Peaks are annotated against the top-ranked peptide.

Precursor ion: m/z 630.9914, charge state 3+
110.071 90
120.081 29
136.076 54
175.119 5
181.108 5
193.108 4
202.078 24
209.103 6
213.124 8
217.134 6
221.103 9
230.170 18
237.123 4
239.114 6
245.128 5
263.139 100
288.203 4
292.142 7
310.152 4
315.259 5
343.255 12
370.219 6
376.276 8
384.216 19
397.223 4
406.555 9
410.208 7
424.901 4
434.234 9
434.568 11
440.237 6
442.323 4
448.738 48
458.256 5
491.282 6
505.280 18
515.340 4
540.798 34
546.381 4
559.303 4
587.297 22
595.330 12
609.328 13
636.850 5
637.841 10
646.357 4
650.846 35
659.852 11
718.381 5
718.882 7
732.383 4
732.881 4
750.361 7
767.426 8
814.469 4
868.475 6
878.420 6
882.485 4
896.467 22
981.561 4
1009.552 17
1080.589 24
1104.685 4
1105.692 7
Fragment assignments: 263.139 (y2); 110.071 (imm H); 136.076 (imm Y); 448.738 (b6²⁺); 650.846 (b10-H2O²⁺); 540.798 (b8²⁺); 120.081 (imm F); 1080.589 (b8); 896.467 (b6); 384.216 (b5²⁺); 505.280 (b7²⁺); 230.170 (whole tag); 1009.552 (b7); 609.328 (b9²⁺); 343.255 (b1); 659.852 (b10²⁺); 221.103 (internal-HT-H2O); 767.426 (b5); 292.142 (internal-AHT-H2O); 410.208 (y3); 239.114 (internal-HT); 209.103 (internal-AH); 868.475 (a6); 181.108 (internal-AH-CO); 245.128 (y2-H2O); 315.259 (a1); 732.881 (b11-H2O²⁺ isotope); 310.152 (internal-AHT); 515.340 (b3); 981.561 (a7); 732.383 (b11-H2O²⁺)
Interpretation: (tmt)-LTADHEIAHTYFPF
Match confidence: 99%
Chemical formula: C87[13C]4H128N19[15N]O24
Calculated monoisotopic mass: 1889.9515 Da
Precursor mass error: +0.5 ppm
Bonds covered: 10 of 13
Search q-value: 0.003
Cleavage: one end was not made by the enzyme
Residues whose order the peaks leave open: T2-A3, D4-H5, P13-F14

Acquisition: The sample was taken from Chryseobacterium sp. P567. Sample details: strain: WX1; material: cells; time: 24 h; medium: doxycycline degradation medium. Proteolysis: trypsin. Recorded with HCD fragmentation (instrument: Orbitrap Exploris 480).